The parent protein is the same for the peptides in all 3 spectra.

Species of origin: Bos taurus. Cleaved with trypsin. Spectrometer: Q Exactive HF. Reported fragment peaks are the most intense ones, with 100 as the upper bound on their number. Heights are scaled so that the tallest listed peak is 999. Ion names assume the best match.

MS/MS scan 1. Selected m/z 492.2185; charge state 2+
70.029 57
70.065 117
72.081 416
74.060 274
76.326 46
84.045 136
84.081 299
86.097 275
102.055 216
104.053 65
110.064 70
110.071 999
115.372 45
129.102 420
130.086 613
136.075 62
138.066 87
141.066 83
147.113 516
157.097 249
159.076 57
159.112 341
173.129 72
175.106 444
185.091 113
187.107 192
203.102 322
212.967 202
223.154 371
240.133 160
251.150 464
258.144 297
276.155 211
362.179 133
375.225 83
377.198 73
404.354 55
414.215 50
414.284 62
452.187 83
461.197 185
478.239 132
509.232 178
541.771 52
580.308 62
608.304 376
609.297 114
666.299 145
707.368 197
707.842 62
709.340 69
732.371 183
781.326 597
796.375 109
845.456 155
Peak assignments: 377.20: y3 +AMR; 478.24: y4 +T; 609.30: y5 +M; 666.30: y6 +G; 781.33: y7 +D; 203.10: b2 +TT; 185.09: b2-H2O; 74.06: a1; 175.11: a2; 104.05: Imm-M
Candidates:
* TTDGMTAMR, firm
Probable co-eluting peptide: HLEEVVEK [z=2] - 147.11: y1; 251.15: b2; 276.16: y2; 375.23: y3; 509.23: b4; 608.30: b5; 707.37: b6; 732.37: y6; 845.46: y7

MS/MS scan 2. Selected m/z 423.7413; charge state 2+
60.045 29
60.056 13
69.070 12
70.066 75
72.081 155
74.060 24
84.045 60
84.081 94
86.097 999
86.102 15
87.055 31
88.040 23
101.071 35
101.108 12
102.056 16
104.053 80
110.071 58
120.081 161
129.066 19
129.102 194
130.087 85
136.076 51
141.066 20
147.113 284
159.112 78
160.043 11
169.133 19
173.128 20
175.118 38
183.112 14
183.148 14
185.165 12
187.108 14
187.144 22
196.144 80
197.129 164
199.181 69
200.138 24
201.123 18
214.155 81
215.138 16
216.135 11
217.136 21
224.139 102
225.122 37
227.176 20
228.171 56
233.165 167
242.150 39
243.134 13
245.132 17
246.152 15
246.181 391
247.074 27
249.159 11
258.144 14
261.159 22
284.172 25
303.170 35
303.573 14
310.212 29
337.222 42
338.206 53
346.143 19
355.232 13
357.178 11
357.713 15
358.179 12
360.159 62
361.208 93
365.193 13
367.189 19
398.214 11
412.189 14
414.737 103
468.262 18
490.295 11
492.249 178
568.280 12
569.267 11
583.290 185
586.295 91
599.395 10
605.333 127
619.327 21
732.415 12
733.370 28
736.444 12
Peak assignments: 147.11: y1 +K; 246.18: y2 +V; 361.21: y3 +D; 492.25: y4 +M; 605.33: y5 +I; 303.17: y5++; 242.15: b2 +QL; 355.23: b3 +I; 129.10: y1-H2O; 130.09: y1-NH3; 228.17: y2-H2O; 224.14: b2-H2O; 225.12: b2-NH3; 337.22: b3-H2O; 338.21: b3-NH3; 468.26: b4-H2O; 583.29: b5-H2O; 101.07: a1; 214.16: a2; 414.74: prec-H2O++; 199.18: LI-CO internal; 217.14: IM-CO internal; 227.18: LI internal; 245.13: IM internal; 247.07: MD internal; 346.14: MDV internal; 360.16: IMD internal; 72.08: Imm-V; 84.05: Imm-Q-NH3; 84.08: Imm-K-NH3; 86.10: Imm-L/I; 88.04: Imm-D; 101.11: Imm-K; 104.05: Imm-M
Candidates:
* QLIMDVK, firm

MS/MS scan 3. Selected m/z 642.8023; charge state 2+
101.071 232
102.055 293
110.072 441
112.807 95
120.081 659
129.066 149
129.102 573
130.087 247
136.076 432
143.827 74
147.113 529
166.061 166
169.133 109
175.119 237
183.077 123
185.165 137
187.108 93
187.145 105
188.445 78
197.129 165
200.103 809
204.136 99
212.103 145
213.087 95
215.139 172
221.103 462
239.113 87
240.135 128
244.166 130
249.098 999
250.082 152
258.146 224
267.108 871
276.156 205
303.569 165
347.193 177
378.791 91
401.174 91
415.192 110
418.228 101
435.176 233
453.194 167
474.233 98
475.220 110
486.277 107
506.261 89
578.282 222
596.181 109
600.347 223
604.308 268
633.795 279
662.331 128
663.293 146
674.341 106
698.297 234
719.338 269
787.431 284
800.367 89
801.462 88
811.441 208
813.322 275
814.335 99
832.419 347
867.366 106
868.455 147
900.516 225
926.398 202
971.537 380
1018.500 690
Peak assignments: 147.11: y1 +K; 276.16: y2 +E; 347.19: y3 +A; 418.23: y4 +A; 604.31: y5 +W; 719.34: y6 +D; 832.42: y7 +L; 1018.50: y8 +W; 578.28: y9++ +H; 267.11: b2 +EH; 453.19: b3 +W; 867.37: b6 +LDW; 129.10: y1-H2O; 130.09: y1-NH3; 258.15: y2-H2O; 249.10: b2-H2O; 435.18: b3-H2O; 663.29: b5-H2O; 102.06: a1; 239.11: a2; 633.80: prec-H2O++; 110.07: Imm-H
Candidates:
* EHWLDWAAEK, firm

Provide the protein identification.
Solute carrier family 15 member 2 (SLC15A2, A0ABI0NZN6).

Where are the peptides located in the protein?
EHWLDWAAEK (278-287), QLIMDVK (291-297), TTDGMTAMR (510-518).

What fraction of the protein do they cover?
4% of the sequence (26 out of 733 residues).